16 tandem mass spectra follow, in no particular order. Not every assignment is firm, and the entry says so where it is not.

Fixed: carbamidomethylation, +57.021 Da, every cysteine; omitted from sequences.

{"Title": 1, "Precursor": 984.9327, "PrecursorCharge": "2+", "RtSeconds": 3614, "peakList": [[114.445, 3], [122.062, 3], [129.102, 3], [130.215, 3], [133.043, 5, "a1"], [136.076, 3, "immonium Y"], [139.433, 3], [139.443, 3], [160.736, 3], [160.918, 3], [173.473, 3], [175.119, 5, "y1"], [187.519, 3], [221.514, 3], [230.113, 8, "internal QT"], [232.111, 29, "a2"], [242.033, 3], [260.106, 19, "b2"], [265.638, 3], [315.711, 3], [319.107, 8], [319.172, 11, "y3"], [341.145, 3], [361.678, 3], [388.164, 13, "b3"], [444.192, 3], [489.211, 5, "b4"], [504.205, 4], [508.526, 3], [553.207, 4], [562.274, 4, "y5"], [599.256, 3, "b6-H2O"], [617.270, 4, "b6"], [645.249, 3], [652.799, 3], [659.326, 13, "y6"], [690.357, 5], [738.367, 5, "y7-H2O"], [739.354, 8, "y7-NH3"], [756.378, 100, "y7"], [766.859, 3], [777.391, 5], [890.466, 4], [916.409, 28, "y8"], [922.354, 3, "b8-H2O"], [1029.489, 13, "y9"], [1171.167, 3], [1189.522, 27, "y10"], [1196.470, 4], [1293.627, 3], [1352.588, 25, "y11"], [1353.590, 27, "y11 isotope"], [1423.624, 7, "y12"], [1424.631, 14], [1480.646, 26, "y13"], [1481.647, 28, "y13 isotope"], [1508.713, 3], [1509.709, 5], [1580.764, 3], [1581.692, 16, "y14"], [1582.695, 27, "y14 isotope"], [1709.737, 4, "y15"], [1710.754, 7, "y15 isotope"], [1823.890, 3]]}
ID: CVQTGAYCLCPPGWSGR, probability 99%
Intensity explained: 79%
Bond coverage: 13 of 16
Protein match: Neurogenic locus notch homolog protein 3 (NOTCH3, Q9UM47)
Order not fixed by the main ion series: C1-V2, G13-W14, S15-G16

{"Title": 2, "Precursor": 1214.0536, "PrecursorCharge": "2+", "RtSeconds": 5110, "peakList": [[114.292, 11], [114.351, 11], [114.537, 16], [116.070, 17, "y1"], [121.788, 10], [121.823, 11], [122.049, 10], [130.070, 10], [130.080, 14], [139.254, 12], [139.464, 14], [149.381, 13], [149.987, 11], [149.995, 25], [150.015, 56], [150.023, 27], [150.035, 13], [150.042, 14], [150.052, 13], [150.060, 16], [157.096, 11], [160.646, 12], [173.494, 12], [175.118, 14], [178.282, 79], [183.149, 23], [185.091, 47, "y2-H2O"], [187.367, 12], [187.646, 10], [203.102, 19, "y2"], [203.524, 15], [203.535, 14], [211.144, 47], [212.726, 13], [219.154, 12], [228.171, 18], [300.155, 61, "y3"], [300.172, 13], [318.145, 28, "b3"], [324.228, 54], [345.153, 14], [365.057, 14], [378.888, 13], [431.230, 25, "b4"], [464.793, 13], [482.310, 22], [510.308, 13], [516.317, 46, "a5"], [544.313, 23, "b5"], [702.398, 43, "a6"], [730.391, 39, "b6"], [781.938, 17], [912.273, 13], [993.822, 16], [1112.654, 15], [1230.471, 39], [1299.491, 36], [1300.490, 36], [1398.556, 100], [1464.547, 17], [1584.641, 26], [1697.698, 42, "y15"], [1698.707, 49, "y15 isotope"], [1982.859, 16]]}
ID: GYPLLWPAPCCSCHSELVPSP, probability 90%
Intensity explained: 29%
Bond coverage: 7 of 20
Protein match: Integral membrane protein GPR137 (GPR137, Q96N19)
Order not fixed by the main ion series: G1-P3, P7-V18

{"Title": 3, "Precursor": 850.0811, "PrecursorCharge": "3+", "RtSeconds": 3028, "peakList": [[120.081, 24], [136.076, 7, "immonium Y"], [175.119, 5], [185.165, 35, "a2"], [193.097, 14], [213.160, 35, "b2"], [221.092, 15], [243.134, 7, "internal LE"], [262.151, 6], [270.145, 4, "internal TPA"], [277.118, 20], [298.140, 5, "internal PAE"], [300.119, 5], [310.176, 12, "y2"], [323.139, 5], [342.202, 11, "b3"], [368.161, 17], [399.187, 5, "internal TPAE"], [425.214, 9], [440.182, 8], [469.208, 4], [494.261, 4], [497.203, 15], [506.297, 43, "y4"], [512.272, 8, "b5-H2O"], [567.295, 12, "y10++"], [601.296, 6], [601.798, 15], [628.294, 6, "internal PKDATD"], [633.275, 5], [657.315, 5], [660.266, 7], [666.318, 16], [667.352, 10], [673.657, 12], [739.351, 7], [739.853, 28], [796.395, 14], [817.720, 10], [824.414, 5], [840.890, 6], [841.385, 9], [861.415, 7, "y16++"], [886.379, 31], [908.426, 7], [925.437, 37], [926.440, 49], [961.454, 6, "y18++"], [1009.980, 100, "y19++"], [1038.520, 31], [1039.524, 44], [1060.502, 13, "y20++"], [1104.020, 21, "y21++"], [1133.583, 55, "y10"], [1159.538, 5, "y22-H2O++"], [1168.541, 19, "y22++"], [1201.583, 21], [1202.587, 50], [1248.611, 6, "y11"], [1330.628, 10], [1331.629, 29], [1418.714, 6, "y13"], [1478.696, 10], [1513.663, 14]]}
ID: VLESTPAESSEGLDPKDATDPVYK, probability 99%
Intensity explained: 40%
Bond coverage: 11 of 23
Protein match: Rap guanine nucleotide exchange factor 6 (RAPGEF6, Q8TEU7)
Order not fixed by the main ion series: V1-L2, A7-E8, S9-E11, G12-L13, P15-D20, P21-V22, Y23-K24

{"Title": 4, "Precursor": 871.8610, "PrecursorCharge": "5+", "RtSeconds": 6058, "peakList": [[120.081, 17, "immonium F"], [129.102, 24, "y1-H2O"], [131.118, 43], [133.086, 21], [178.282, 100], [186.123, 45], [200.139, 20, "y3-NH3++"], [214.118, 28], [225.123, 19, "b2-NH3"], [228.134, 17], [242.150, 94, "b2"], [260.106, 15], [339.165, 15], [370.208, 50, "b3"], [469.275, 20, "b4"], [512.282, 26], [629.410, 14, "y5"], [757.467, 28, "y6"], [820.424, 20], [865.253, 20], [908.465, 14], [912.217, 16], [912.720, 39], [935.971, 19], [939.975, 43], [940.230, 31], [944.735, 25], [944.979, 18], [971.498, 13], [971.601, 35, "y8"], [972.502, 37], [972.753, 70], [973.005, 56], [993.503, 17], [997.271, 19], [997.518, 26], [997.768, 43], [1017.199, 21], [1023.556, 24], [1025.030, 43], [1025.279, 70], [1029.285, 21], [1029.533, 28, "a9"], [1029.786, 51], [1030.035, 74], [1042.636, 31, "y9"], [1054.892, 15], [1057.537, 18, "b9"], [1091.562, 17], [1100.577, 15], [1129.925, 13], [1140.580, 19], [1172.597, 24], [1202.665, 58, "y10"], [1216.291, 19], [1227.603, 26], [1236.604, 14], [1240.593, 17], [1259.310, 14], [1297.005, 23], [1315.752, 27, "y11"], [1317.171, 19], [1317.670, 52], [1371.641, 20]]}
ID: LQQVLQMESHIQSTSDRIQFNDLQSLLCATLQNVLRK, probability 90%
Intensity explained: 25%
Bond coverage: 10 of 36
Protein match: Importin subunit beta-1 (KPNB1, Q14974)
Order not fixed by the main ion series: L1-Q2, L5-S9, H10-L26, T30-L31, N33-K37

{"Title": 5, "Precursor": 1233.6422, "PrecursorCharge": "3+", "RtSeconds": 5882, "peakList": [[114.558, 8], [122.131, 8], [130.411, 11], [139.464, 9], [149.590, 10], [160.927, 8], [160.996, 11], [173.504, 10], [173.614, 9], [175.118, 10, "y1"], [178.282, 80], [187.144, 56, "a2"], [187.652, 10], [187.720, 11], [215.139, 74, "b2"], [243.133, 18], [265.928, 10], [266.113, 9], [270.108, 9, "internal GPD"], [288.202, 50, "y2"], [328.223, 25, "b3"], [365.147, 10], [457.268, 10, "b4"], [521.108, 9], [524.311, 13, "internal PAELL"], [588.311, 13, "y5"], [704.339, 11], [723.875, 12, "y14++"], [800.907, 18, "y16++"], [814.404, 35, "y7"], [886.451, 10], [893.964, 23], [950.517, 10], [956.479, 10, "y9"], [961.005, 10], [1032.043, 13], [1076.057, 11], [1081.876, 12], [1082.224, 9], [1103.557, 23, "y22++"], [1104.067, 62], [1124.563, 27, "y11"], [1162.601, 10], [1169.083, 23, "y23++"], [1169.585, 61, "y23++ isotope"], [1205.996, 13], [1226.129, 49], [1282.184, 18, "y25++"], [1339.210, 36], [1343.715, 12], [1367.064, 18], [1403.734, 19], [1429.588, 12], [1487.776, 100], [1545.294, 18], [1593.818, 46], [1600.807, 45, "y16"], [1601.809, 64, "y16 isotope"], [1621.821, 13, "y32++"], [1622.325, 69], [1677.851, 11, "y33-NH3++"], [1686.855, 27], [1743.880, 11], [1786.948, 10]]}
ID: TLLEGPDPAELLLMGSYLGKPGPPQPAAAPEGQDLR, probability 90%
Intensity explained: 42%
Bond coverage: 14 of 35
Protein match: Nuclear envelope pore membrane protein POM 121 (POM121, Q96HA1)
Order not fixed by the main ion series: T1-L2, G5-L11, G15-K20, P21-G22, P23-Q25, P26-A27, P30-E31, G32-D34

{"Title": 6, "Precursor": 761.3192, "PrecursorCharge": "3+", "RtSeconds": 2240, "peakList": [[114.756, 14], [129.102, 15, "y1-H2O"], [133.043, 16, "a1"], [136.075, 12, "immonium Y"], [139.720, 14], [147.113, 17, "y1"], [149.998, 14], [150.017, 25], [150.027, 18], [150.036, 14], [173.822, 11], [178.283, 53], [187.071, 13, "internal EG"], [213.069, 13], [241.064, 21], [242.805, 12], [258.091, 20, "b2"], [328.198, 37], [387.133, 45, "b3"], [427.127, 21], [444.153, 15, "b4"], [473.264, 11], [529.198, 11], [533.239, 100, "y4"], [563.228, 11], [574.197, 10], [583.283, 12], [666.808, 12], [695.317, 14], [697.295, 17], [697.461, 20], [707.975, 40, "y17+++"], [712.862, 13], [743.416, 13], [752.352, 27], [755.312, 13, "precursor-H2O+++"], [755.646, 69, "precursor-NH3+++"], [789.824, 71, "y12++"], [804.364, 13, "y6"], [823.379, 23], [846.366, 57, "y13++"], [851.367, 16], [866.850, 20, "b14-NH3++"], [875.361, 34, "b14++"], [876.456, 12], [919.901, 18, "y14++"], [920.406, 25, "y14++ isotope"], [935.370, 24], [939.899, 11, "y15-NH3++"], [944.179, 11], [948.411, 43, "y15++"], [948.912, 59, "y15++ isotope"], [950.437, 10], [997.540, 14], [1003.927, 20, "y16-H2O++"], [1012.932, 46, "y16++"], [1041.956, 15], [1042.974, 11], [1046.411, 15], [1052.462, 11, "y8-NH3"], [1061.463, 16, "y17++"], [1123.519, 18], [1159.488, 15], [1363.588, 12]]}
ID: CPEGFLGEYCQHRDPCEK, probability 99%
Intensity explained: 56%
Bond coverage: 9 of 17
Order not fixed by the main ion series: G7-H12, R13-D14, P15-E17

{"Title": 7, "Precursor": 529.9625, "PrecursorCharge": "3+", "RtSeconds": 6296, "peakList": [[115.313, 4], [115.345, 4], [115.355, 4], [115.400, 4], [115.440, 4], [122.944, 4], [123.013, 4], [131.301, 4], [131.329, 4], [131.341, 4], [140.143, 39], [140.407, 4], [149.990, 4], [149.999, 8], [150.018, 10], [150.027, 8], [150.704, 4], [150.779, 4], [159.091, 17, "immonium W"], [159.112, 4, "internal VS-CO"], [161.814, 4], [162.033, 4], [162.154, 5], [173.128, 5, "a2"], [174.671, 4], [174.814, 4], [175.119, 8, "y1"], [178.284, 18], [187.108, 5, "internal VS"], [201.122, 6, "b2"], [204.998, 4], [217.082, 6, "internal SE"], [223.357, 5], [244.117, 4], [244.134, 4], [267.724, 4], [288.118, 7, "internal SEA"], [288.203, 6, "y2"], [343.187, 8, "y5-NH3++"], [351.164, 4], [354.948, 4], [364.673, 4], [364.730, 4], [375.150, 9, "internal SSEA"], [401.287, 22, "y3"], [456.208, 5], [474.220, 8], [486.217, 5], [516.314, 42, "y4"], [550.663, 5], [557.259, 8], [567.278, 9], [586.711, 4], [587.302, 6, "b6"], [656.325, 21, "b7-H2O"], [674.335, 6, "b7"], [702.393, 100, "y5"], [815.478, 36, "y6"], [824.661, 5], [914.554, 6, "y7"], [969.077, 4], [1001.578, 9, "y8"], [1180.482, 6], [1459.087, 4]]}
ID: LSSEAVSVLWDLLR, probability 99%
Intensity explained: 56%
Bond coverage: 9 of 13
Protein match: Zinc finger FYVE domain-containing protein 26 (ZFYVE26, Q68DK2)
Order not fixed by the main ion series: L1-S2, S3-V6

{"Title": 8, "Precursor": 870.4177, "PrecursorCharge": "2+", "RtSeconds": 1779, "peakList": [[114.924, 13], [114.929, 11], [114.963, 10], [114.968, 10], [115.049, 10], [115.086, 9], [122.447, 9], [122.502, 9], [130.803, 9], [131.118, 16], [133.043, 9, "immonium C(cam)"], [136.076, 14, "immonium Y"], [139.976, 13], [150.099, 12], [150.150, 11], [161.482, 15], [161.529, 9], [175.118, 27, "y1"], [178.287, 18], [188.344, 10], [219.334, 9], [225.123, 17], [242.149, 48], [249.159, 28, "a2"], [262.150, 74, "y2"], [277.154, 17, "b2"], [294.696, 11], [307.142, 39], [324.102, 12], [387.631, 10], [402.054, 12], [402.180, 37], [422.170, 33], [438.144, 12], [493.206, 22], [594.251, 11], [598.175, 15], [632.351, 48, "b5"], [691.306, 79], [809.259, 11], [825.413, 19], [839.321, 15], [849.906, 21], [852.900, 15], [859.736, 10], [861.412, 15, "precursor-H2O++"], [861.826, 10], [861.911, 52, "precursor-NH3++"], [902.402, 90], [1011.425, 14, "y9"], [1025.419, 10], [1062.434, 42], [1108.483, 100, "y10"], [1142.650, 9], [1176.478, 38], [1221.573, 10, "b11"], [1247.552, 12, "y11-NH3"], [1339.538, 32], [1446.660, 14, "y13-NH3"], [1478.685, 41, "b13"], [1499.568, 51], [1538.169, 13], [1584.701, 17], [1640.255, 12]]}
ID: LYAQRPAGFGCQESR, probability 90%
Intensity explained: 33%
Bond coverage: 6 of 14
Protein match: LIM domain-containing protein ajuba (AJUBA, Q96IF1)
Order not fixed by the main ion series: L1-Y2, A3-R5, A7-C11, Q12-E13

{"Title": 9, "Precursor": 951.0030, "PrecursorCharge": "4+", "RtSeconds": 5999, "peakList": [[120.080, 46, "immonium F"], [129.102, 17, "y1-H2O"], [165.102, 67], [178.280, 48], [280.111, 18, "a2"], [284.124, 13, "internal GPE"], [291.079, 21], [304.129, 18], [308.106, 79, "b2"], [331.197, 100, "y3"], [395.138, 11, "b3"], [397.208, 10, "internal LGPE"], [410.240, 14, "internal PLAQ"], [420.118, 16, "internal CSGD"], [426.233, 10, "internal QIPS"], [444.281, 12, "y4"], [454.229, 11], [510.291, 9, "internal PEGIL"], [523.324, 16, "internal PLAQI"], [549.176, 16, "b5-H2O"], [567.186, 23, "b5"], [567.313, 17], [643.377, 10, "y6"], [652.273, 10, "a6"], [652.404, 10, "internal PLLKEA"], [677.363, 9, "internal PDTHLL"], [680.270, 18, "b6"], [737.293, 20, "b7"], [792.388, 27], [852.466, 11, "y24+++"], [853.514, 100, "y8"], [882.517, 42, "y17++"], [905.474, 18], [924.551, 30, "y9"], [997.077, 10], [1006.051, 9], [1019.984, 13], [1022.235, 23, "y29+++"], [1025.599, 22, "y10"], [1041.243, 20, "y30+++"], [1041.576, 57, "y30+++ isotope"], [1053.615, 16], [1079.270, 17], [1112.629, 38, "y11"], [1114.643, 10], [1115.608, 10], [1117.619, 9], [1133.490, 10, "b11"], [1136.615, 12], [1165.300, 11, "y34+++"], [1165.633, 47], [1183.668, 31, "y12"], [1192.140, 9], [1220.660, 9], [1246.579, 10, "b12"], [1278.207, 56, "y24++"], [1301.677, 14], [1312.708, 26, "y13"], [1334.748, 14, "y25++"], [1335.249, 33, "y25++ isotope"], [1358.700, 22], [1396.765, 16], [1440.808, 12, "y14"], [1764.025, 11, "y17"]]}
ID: FCSGDLGPEGILPDTHLLDPLLKEASTAPLAQIPSK, probability 99%
Intensity explained: 70%
Bond coverage: 18 of 35
Protein match: Long-chain fatty acid transport protein 1 (SLC27A1, Q6PCB7)
Order not fixed by the main ion series: F1-C2, G4-D5, P8-I11, P13-D19, P20-L22, P29-L30, A31-Q32, P34-K36

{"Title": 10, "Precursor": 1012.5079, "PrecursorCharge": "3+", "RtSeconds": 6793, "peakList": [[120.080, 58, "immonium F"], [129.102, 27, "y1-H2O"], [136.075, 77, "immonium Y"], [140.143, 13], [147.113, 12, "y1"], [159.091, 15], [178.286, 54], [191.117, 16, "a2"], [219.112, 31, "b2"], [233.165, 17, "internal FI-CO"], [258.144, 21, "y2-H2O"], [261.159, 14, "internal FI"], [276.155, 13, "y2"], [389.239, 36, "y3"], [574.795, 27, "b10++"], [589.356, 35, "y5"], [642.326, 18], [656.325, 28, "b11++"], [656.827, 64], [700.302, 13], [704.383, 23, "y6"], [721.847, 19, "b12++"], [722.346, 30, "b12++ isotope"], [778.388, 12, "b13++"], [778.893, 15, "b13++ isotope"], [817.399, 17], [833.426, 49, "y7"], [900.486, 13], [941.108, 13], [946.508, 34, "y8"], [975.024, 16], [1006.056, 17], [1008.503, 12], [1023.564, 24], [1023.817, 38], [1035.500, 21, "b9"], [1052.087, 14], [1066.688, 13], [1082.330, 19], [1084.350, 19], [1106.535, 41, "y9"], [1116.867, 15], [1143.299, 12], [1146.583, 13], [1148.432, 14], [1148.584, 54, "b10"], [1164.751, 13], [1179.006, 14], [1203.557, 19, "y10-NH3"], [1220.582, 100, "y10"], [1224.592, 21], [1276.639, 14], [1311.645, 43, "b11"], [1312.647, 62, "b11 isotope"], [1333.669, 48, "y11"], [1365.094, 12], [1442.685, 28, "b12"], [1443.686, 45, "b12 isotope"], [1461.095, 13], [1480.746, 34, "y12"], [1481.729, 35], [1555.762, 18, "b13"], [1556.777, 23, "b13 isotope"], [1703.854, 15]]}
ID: AFITEDKTELYMLFINCLEDSILEK, probability 99%
Intensity explained: 66%
Bond coverage: 16 of 24
Protein match: E3 ubiquitin-protein ligase RNF213 (RNF213, Q63HN8)
Order not fixed by the main ion series: A1-F2, I3-E9, S21-I22

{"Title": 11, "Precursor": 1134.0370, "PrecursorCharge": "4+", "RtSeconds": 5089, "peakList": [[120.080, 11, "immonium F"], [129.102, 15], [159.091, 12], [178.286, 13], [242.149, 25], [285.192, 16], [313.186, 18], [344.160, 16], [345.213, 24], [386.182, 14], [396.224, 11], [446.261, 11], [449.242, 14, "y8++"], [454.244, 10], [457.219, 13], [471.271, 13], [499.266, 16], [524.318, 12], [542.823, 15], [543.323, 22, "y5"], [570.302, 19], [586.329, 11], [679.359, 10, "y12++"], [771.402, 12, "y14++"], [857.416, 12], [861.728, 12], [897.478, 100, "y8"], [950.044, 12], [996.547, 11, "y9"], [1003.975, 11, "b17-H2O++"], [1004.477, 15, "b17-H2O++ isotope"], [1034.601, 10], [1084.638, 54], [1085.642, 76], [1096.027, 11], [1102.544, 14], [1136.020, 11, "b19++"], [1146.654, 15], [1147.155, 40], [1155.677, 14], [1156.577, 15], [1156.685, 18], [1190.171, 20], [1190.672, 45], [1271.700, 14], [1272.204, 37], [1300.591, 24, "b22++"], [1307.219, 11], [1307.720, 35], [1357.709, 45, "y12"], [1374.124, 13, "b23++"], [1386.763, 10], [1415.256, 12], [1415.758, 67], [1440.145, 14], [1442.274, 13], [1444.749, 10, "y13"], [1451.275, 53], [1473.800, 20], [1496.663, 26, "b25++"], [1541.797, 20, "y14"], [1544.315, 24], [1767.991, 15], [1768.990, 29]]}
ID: FPPIQSIHVSQDERECTMDLSEFMNPSPYTVPQEASLPR, probability 60%

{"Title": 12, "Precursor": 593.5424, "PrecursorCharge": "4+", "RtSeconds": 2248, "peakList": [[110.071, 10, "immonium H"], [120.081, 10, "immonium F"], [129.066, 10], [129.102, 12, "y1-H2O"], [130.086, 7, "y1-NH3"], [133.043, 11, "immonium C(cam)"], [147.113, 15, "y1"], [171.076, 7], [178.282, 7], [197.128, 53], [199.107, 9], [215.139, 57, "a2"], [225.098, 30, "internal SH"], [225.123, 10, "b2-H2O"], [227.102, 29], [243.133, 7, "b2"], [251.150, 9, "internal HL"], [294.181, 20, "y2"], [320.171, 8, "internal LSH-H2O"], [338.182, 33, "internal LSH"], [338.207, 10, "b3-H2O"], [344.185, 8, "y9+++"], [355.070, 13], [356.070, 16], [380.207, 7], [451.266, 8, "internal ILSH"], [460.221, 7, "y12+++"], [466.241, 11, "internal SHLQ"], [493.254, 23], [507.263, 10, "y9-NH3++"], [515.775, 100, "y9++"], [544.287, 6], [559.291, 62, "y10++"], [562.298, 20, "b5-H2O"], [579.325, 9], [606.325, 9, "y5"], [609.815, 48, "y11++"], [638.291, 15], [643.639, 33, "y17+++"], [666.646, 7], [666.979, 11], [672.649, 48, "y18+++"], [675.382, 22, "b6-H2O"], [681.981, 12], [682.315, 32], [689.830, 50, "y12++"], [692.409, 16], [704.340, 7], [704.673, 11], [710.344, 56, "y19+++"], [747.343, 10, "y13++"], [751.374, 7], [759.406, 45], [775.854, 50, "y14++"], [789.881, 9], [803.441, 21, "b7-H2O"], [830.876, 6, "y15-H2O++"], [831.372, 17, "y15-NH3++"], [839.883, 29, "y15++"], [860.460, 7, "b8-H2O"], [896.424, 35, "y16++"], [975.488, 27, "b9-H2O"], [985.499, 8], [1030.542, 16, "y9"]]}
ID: EILSHLQGDCTSPGRNPSQFK, probability 99%
Intensity explained: 72%
Bond coverage: 14 of 20
Protein match: Sialidase-3 (NEU3, Q9UQ49)
Order not fixed by the main ion series: E1-I2, P13-N16, P17-Q19

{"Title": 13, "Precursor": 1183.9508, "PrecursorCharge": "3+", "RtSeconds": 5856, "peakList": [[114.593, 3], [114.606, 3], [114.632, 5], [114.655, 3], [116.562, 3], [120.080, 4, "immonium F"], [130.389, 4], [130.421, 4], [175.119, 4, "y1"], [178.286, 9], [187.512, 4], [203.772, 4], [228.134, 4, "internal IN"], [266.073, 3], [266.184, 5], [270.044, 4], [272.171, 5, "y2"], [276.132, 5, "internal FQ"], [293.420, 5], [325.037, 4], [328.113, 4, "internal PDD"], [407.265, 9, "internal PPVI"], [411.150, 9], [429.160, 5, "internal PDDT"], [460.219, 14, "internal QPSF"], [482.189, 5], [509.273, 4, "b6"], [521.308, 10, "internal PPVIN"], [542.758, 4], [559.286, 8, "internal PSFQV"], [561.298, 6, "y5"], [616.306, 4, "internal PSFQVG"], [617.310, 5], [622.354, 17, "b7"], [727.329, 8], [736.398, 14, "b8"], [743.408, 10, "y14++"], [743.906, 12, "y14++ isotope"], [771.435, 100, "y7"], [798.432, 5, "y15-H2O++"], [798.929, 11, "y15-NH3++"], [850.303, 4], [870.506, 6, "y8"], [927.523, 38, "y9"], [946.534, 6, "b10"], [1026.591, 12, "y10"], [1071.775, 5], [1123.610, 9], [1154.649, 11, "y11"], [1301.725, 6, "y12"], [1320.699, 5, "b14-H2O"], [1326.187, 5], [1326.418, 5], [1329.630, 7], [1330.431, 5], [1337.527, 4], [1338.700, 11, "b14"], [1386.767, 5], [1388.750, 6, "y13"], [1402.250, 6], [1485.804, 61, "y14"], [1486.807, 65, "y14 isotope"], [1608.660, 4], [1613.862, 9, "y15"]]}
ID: SGAPPVINPLGTSFPDDTAVQPSFQVGVPLSTTPR, probability 99%
Intensity explained: 76%
Bond coverage: 17 of 34
Protein match: Post-GPI attachment to proteins factor 6 (PGAP6, Q9HCN3)
Order not fixed by the main ion series: S1-V6, P9-L10, G11-F14, P15-V20, P29-L30, S31-T33

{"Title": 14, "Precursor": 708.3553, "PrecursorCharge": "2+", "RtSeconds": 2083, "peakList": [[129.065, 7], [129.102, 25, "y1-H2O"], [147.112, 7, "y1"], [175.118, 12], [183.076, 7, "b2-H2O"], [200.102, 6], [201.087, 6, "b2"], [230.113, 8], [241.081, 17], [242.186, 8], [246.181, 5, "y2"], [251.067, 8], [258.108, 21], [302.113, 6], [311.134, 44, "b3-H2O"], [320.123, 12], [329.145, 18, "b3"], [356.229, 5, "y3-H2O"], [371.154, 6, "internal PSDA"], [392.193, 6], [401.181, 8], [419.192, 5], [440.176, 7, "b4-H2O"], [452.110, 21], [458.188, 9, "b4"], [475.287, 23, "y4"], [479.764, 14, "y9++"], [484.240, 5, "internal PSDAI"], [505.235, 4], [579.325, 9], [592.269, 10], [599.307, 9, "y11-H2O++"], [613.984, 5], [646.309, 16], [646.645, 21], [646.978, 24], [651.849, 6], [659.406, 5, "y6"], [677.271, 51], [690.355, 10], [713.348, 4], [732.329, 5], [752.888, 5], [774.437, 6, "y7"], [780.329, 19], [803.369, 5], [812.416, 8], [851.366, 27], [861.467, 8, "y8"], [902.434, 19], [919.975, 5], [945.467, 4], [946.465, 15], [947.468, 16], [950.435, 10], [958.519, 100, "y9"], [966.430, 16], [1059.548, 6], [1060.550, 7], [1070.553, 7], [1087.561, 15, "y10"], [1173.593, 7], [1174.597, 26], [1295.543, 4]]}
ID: EAQEPSDAITQVK, probability 99%
Intensity explained: 38%
Bond coverage: 9 of 12
Protein match: Brefeldin A-inhibited guanine nucleotide-exchange protein 3 (ARFGEF3, Q5TH69)
Order not fixed by the main ion series: E1-A2, A8-I9, T10-Q11

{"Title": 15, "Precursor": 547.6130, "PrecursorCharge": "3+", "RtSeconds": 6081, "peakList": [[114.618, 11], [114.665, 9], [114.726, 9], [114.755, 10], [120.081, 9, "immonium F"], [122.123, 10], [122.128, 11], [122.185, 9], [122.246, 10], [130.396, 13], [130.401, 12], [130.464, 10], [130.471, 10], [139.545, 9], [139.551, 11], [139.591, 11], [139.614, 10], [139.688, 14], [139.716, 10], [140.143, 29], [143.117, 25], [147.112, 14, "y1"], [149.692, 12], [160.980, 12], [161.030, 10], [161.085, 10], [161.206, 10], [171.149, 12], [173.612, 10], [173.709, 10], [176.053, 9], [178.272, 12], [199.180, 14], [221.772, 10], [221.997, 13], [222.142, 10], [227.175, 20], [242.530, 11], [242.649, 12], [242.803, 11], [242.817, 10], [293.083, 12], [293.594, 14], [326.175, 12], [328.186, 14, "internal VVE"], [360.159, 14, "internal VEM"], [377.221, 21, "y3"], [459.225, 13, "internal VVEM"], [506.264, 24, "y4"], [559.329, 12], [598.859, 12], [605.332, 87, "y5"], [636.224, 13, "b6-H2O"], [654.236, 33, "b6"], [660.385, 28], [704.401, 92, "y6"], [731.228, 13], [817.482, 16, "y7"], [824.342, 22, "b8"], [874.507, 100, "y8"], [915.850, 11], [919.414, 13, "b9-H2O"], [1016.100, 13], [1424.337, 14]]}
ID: SGMFCAIGIVVEMVK, probability 99%
Intensity explained: 45%
Bond coverage: 8 of 14
Protein match: Receptor-type tyrosine-protein phosphatase kappa (PTPRK, Q15262)
Order not fixed by the main ion series: S1-A6, M13-V14

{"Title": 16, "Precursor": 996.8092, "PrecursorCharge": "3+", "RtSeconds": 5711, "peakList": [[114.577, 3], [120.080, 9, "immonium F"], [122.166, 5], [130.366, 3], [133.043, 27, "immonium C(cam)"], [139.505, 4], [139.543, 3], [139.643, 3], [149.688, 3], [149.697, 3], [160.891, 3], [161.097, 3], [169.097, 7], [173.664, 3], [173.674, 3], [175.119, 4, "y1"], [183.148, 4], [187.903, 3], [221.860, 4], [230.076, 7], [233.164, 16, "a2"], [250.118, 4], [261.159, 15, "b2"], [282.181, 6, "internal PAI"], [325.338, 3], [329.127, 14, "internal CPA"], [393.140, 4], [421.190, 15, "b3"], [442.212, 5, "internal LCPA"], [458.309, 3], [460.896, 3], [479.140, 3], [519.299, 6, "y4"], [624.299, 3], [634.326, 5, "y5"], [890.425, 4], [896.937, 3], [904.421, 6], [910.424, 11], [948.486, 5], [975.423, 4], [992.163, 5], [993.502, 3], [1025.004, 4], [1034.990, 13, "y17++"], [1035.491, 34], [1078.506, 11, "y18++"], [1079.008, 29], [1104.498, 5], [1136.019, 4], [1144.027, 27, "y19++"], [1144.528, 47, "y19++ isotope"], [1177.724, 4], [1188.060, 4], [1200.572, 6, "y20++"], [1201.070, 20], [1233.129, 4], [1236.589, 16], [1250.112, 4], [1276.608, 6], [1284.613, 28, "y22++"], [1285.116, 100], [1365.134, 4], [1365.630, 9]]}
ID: FLCPAIMSPSLFNLMQEYPDDRTSR, probability 90%
Intensity explained: 40%
Bond coverage: 9 of 24
Protein match: Ras GTPase-activating protein nGAP (RASAL2, Q9UJF2)
Order not fixed by the main ion series: F1-L2, P4-A5, P9-D20, R22-S24

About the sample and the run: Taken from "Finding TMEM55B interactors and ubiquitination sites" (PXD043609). The sample originates from Homo sapiens. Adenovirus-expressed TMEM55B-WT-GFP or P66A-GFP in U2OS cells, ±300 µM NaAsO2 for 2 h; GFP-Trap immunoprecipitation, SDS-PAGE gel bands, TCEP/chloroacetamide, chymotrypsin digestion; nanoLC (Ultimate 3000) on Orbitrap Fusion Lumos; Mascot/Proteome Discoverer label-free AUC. Experimental condition: strain: U2OS; material: cells; genotype: overexpression of TMEM55B-GFP; extract: GFP immunoprecipitation, gel bands. Precursors were fragmented using HCD; instrument: Orbitrap Fusion Lumos.